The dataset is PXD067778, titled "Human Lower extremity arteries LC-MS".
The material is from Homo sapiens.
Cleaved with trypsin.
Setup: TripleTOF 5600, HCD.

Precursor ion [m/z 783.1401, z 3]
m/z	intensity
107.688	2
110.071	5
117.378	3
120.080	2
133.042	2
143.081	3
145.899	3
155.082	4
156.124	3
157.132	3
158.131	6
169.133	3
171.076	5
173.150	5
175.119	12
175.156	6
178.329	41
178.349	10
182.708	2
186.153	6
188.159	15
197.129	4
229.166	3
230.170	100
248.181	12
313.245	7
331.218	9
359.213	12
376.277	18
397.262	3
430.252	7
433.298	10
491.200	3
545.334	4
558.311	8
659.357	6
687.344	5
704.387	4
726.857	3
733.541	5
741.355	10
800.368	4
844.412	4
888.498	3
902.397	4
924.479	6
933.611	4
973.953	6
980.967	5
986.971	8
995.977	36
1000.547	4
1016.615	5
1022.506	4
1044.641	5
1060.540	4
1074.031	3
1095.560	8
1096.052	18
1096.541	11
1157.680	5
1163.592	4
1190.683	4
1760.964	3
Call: (+229.16)-EAQEK(+229.16)LEQAEK(+229.16)K(+229.16)
Est. probability: 90%
Modifications: a TMT 6/10/11-plex tag on the N-terminus, a TMT 6/10/11-plex tag on K5, a TMT 6/10/11-plex tag on K11 and a TMT 6/10/11-plex tag on K12
Theoretical neutral mass: 2346.3930 Da
Precursor mass error: +2.3 ppm
Backbone bonds with an ion: 8 of 11
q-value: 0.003
Protein: Tropomyosin beta chain (TPM2, P07951)
Protein positions: 66-77
Neutral mass: 2346.398 Da
Fragment annotation:
y1	376.277
y2	733.541
y4	933.611
b1	359.213
b2	430.252
b3	558.311
b4	687.344
b6	1157.680
y5-NH3	1044.641
a1	331.218
a4	659.357
whole tag	230.170